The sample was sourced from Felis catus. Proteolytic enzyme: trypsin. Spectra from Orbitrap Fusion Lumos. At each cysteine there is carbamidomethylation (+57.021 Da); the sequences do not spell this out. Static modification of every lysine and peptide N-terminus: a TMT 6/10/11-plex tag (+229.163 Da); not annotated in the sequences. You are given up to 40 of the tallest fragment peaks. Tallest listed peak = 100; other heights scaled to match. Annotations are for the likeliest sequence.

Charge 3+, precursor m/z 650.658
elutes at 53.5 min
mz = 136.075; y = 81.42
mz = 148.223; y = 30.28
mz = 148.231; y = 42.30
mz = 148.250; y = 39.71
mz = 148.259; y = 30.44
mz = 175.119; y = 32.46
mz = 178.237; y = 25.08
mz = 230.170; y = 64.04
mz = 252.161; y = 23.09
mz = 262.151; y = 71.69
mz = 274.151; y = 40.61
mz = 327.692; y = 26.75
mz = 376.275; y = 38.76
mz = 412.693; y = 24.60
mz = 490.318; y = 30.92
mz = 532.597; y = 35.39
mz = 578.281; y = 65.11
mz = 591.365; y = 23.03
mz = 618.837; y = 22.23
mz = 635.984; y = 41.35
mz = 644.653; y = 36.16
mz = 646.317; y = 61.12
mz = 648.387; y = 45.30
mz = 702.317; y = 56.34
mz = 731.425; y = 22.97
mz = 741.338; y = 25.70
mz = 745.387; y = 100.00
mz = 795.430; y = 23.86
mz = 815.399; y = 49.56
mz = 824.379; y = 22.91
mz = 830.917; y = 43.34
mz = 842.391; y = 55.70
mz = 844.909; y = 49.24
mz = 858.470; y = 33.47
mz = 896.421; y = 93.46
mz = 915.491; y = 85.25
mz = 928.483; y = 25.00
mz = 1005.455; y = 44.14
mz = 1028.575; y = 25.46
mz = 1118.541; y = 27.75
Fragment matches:
mz,ion
136.075,imm Y
262.151,y2
578.281,b3
230.170,cleaved tag
702.317,y6-NH3
842.391,b5
815.399,y7-NH3
844.909,b12^2
1005.455,b6
274.151,y4^2
644.653,parent-H2O^3
175.119,y1
1118.541,b7
741.338,b4
928.483,y8-NH3
824.379,b5-H2O
Candidate: SCTYTYLLGDRESR (99%)
Chemical formula: C80[13C]4H133N22[15N]O28S | Matched intensity: 44% | Bonds covered: 8 of 13 | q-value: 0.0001 | Organism: Felis catus
Probably co-isolated: AGQCVIGLQM(ox)GTNK [z=3] - y1 376.275, y2 490.318, y3 591.365, b4 646.317, y4 648.387, b5 745.387, b6 858.470, b7 915.491, b8 1028.575